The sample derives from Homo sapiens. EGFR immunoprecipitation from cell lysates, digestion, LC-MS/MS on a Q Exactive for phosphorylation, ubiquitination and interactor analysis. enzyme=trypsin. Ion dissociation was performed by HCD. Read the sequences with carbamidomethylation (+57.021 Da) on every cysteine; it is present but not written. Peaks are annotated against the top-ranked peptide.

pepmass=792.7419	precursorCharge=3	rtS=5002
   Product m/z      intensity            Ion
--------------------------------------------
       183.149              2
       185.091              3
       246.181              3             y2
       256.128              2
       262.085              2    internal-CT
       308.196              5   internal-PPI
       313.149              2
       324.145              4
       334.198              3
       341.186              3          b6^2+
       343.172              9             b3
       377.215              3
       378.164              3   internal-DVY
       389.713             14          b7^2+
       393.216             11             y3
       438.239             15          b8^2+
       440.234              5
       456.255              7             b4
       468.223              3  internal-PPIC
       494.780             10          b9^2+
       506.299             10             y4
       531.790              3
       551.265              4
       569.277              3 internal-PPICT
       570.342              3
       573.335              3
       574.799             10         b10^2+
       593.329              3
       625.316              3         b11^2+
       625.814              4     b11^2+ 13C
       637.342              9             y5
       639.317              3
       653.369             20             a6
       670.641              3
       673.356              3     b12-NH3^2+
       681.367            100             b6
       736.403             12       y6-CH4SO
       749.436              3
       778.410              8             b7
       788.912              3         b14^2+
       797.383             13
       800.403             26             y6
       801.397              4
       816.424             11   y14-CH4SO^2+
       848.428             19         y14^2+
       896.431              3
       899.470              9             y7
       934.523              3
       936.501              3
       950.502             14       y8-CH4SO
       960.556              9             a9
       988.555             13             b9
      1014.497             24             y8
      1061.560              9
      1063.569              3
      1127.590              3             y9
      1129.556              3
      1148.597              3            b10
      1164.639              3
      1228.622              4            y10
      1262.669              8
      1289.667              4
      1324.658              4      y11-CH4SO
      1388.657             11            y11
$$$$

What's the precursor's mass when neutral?
Multiplying (m/z − 1.00728) by 3 gives a neutral mass of 2375.204 Da.

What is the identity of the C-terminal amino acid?
The residue is lysine (K).

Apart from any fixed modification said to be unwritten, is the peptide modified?
Yes, this peptide carries oxidation on M18.

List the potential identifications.
GERLPQPPICTIDVYMIM(ox)VK
Conf.: almost certain, 99%
Alternatives: none found